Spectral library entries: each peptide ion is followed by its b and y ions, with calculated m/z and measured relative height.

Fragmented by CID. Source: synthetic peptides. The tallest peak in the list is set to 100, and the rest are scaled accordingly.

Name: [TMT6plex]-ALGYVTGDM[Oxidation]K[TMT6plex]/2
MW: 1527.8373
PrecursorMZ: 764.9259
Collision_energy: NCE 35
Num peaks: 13
301.207 2 b1
414.291 2 b2
471.313 1 b3
523.311 6 y2
634.376 3 b4
733.445 100 b5
796.407 2 y5
834.492 1 b6
895.476 1 y6
1006.541 10 b8
1058.539 1 y7
1115.560 1 y8
1228.645 1 y9

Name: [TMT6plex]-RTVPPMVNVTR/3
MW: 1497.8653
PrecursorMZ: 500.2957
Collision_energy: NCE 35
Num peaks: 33
175.119 17 y1
193.639 8 b1++
244.163 19 b2++
276.167 4 y2
293.697 14 b3++
294.677 2 y5++
342.224 25 b4++
360.197 1 y6++
375.235 6 y3
386.271 5 b1
390.750 30 b5++
408.723 21 y7++
456.270 42 b6++
457.250 100 y8++
487.319 13 b2
489.278 51 y4
505.805 9 b7++
506.784 2 y9++
557.308 1 y10++
562.826 97 b8++
586.387 21 b3
588.346 40 y5
612.360 38 b9++
662.884 39 b10++
683.440 2 b4
719.387 20 y6
816.440 41 y7
911.533 8 b6
913.492 20 y8
1010.602 2 b7
1012.561 5 y9
1113.609 1 y10
1124.645 2 b8

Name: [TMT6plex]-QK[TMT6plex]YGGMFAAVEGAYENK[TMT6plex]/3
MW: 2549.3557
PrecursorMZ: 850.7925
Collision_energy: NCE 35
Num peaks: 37
358.229 3 b1
376.276 6 y1
439.779 1 b3++
468.289 2 b4++
490.319 14 y2
496.800 3 b5++
562.320 8 b6++
619.361 19 y3
635.855 25 b7++
671.373 54 b8++
706.892 100 b9++
714.372 1 y11++
715.487 3 b2
756.426 66 b10++
782.425 30 y4
808.403 4 y13++
820.947 80 b11++
836.914 1 y14++
878.550 2 b3
884.976 49 b13++
910.483 38 y6
935.571 2 b4
966.508 22 b14++
992.593 1 b5
1031.029 21 b15++
1039.526 28 y7
1088.051 10 b16++
1097.074 3 y16++
1123.633 3 b6
1138.594 11 y8
1209.631 7 y9
1270.702 2 b7
1280.668 3 y10
1341.739 4 b8
1412.776 3 b9
1427.737 1 y11
1511.844 2 b10

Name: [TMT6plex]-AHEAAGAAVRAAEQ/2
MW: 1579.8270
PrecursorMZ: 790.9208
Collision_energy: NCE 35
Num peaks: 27
301.207 13 b1
418.193 1 y4
419.224 9 b7++
438.266 17 b2
454.743 10 b8++
504.277 2 b9++
567.309 26 b3
574.294 13 y5
582.328 18 b10++
617.846 8 b11++
638.346 17 b4
640.821 9 y13++
653.365 14 b12++
673.363 5 y6
709.383 20 b5
717.886 100 b13++
744.400 9 y7
766.405 9 b6
815.437 6 y8
837.442 9 b7
872.458 26 y9
908.479 9 b8
943.496 20 y10
1007.547 8 b9
1014.533 42 y11
1143.575 22 y12
1280.634 20 y13

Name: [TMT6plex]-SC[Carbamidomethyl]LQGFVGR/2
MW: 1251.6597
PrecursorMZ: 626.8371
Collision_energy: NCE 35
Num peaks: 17
175.119 1 y1
232.140 10 y2
317.202 23 b1
331.209 11 y3
332.182 1 y6++
477.233 40 b2
478.277 17 y4
535.299 46 y5
590.317 45 b3
663.357 34 y6
718.376 72 b4
775.397 75 b5
776.441 57 y7
922.465 100 b6
936.472 43 y8
1021.534 66 b7
1078.555 52 b8

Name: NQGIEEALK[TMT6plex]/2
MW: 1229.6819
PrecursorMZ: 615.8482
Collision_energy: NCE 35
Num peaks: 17
243.109 18 b2
300.130 21 b3
345.223 1 y4++
376.276 100 y1
413.214 24 b4
466.287 3 y6++
489.360 59 y2
542.257 15 b5
558.827 12 y8++
560.397 35 y3
671.299 14 b6
689.440 34 y4
742.337 18 b7
818.482 73 y5
855.421 32 b8
931.566 7 y6
988.588 35 y7

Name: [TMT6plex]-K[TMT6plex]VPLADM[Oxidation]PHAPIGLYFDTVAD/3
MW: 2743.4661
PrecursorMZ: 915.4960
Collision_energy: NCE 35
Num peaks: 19
541.852 45 b6++
615.370 18 b7++
732.426 36 b9++
758.378 18 y14++
767.944 100 b10++
783.549 9 b3
816.471 18 b11++
831.895 27 y15++
873.013 55 b12++
889.409 18 y16++
896.633 36 b4
958.066 73 b14++
1039.597 73 b15++
1082.697 18 b6
1113.546 55 y10
1170.645 55 b17++
1210.599 9 y11
1221.169 36 b18++
1270.703 9 b19++

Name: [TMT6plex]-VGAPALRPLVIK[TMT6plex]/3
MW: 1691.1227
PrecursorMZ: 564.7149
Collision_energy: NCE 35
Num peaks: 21
188.642 1 y1++
329.239 10 b1
376.276 20 y1
386.260 6 b2
399.786 6 y5++
447.790 100 b7++
457.297 21 b3
477.837 3 y6++
489.360 24 y2
534.379 2 y7++
552.858 3 b9++
588.428 20 y3
602.392 7 b10++
618.424 26 y9++
625.387 20 b5
653.942 7 y10++
682.453 41 y11++
701.512 3 y4
738.471 13 b6
798.565 65 y5
1203.777 1 b10

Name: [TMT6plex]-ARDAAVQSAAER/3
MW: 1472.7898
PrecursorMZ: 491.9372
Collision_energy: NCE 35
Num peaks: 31
175.119 19 y1
229.158 7 b2++
286.671 29 b3++
301.207 2 b1
304.162 4 y2
322.190 14 b4++
331.167 2 y6++
357.708 17 b5++
375.199 7 y3
380.701 1 y7++
407.243 18 b6++
416.220 5 y8++
446.236 11 y4
457.308 11 b2
471.272 47 b7++
514.788 26 b8++
533.268 36 y5
550.307 46 b9++
572.335 8 b3
585.825 62 b10++
587.302 16 y11++
643.372 6 b4
650.346 100 b11++
661.326 40 y6
714.410 5 b5
760.395 7 y7
813.478 6 b6
831.432 3 y8
902.469 10 y9
941.537 2 b7
1017.496 2 y10

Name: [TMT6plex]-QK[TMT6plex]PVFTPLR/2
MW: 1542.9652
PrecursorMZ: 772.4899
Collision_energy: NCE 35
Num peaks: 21
358.229 17 b1
366.724 2 y6++
385.256 13 y3
456.308 15 b4++
486.303 15 y4
529.842 34 b5++
580.366 74 b6++
593.879 23 y8++
628.892 17 b7++
633.372 13 y5
685.434 47 b8++
715.487 81 b2
732.440 6 y6
812.539 6 b3
829.493 100 y7
911.608 19 b4
1058.676 30 b5
1159.724 45 b6
1186.751 30 y8
1256.777 2 b7
1369.861 38 b8

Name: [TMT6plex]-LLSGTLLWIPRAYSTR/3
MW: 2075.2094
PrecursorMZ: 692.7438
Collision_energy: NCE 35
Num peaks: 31
263.635 3 y4++
343.254 30 b1
363.199 2 y3
377.204 3 y6++
425.730 8 y7++
456.338 15 b2
482.272 5 y8++
526.262 6 y4
543.370 9 b3
575.312 8 y9++
597.299 18 y5
600.392 7 b4
631.854 9 y10++
701.440 19 b5
738.920 2 y12++
740.466 9 b11++
753.400 5 y6
767.430 19 y13++
775.985 3 b12++
810.946 53 y14++
814.524 42 b6
850.453 12 y7
857.516 14 b13++
867.489 100 y15++
901.032 8 b14++
927.608 59 b7
951.556 37 b15++
963.537 3 y8
1113.687 14 b8
1149.616 2 y9
1226.771 11 b9

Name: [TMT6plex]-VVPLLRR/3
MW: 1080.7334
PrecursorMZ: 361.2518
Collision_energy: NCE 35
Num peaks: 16
166.114 1 y2++
175.119 41 y1
222.656 5 y3++
327.724 29 y5++
329.239 22 b1
331.220 7 y2
377.258 11 y6++
428.307 100 b2
444.304 18 y3
454.318 38 b6++
525.360 1 b3
557.388 4 y4
638.444 18 b4
654.441 7 y5
751.528 6 b5
753.509 2 y6

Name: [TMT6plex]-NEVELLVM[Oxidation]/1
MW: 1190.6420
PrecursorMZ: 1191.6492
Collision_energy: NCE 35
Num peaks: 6
473.256 5 b2
572.324 7 b3
701.367 23 b4
814.451 40 b5
927.535 83 b6
1026.603 100 b7